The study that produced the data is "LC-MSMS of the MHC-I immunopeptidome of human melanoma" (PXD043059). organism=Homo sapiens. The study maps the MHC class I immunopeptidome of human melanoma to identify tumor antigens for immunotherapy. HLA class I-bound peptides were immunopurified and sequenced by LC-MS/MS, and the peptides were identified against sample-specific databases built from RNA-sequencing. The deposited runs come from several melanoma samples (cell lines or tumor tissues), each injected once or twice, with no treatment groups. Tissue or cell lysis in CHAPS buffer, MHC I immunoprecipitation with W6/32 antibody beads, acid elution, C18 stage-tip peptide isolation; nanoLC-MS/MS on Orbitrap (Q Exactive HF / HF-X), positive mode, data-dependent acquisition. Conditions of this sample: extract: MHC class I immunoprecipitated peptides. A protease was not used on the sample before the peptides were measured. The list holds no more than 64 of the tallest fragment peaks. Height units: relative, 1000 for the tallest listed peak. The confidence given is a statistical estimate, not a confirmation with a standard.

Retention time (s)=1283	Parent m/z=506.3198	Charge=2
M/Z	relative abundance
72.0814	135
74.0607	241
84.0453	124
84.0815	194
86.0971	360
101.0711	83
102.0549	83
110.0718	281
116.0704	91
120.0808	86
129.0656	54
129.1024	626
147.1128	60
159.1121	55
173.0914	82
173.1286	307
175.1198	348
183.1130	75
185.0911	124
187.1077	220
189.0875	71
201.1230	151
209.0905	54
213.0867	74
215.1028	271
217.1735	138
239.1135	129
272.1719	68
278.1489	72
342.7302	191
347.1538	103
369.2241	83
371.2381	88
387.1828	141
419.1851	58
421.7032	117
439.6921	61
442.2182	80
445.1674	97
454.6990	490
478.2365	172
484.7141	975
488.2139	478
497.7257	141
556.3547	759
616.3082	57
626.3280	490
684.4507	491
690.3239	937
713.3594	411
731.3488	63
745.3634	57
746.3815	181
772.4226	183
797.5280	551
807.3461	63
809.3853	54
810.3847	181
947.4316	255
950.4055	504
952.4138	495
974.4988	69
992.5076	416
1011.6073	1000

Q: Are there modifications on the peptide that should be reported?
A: Negative.

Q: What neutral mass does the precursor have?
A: 1010.625 Da, the result of (m/z minus 1.00728) times 2.

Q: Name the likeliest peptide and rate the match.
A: DVIKGKPVR
Est. probability: 98%

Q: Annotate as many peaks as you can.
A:
- 175.12: y1
- 371.24: y3
- 556.35: y5
- 684.45: y6
- 342.73: y6(2+)
- 797.53: y7
- 215.10: b2
- 187.11: a2
- 72.08: immonium V
- 84.08: immonium K-NH3
- 86.10: immonium L/I

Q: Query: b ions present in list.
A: b2.

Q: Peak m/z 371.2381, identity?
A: The peak at m/z 371.2381 is assigned to y3, which represents the last 3 residues (PVR), charge 1+.

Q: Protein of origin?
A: Polyadenylate-binding protein 1 (PABPC1, P11940), residues 75 to 83 (not unique: other genes encoding it, 1).